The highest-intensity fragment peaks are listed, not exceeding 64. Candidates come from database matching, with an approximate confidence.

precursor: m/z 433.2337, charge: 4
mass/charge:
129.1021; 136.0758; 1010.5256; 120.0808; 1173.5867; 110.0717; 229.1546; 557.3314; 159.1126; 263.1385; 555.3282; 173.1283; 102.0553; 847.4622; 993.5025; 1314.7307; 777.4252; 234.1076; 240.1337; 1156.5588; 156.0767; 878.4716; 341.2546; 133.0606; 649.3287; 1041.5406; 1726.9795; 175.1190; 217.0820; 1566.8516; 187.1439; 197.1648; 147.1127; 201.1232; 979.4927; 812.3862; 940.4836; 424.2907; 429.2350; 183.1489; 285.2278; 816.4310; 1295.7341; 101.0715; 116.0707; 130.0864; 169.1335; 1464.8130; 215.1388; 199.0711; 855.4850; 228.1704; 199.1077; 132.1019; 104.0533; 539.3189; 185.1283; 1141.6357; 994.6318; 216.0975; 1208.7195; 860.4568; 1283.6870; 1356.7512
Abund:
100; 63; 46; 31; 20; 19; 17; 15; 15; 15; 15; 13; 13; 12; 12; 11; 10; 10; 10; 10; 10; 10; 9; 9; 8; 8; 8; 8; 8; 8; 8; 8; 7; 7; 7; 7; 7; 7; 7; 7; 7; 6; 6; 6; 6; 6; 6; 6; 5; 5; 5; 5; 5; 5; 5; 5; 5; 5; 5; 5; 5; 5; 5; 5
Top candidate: KVLTDYYRSLEKTN
Reliability: 99%
Mods: none
Formula: C77H124N20O25
Precursor error: +0.6 ppm
Intensity explained: 34%
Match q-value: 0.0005
Precursor neutral mass: 1728.906 Da
Ions assigned: 133.0606 y1 | 234.1076 y2 | 847.4622 y7 | 1010.5256 y8 | 1173.5867 y9 | 228.1704 b2 | 341.2546 b3 | 557.3314 b5 | 216.0975 y2-H2O | 217.0820 y2-NH3 | 993.5025 y8-NH3 | 1156.5588 y9-NH3 | 424.2907 b4-H2O | 539.3189 b5-H2O | 429.2350 VLTD internal | 102.0553 E immonium | 136.0758 Y immonium

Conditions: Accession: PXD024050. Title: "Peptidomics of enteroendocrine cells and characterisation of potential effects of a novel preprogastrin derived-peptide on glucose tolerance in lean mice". Derived from Mus musculus. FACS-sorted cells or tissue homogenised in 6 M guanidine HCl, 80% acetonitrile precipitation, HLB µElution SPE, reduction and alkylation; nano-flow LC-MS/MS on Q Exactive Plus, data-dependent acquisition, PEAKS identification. The experiment did not involve protease digestion of the sample.